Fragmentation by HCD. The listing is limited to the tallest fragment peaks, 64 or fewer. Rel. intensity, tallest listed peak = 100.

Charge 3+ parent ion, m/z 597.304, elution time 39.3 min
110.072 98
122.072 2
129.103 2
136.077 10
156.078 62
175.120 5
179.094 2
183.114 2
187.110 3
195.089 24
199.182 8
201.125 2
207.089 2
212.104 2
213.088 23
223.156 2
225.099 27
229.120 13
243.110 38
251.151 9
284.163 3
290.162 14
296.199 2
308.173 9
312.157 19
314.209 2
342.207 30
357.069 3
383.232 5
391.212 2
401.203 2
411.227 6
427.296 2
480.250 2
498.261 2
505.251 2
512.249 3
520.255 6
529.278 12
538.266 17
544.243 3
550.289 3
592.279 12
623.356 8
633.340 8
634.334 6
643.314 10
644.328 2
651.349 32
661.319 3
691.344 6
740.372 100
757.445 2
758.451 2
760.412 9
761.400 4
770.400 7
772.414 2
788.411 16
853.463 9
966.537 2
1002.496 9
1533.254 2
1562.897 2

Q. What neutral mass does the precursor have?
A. The calculation (m/z − 1.00728) × 3 returns 1788.890 Da.

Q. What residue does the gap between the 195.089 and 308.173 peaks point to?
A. The interval measures 113.084 and matches leucine or isoleucine (L/I), residue mass 113.084.

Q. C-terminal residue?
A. H = histidine.

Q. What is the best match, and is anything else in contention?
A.
#1 HGITELHPDVVSYVSH, probability 99%

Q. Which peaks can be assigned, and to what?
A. [(156.078, "y1"), (243.110, "y2"), (592.279, "y5"), (691.344, "y6"), (1002.496, "y9"), (195.089, "b2"), (308.173, "b3"), (538.266, "b5"), (651.349, "b6"), (788.411, "b7"), (550.289, "b10^2+"), (225.099, "y2-18"), (290.162, "b3-18"), (391.212, "b4-18"), (520.255, "b5-18"), (633.340, "b6-18"), (770.400, "b7-18"), (634.334, "b12-18^2+"), (623.356, "a6"), (760.412, "a7"), (187.110, "int VS"), (213.088, "int PD"), (223.156, "int LH-28"), (251.151, "int LH"), (312.157, "int PDV"), (401.203, "int GITE"), (411.227, "int PDVV"), (498.261, "int PDVVS"), (661.319, "int PDVVSY"), (110.072, "imm(H)"), (136.077, "imm(Y)")]

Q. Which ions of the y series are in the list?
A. y1, y2, y5, y6 and y9.

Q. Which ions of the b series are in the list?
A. b2, b3, b5, b6, b7 and b10.

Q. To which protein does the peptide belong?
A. Transcription initiation factor TFIID subunit 4 (TAF4, O00268), residues 889 to 904.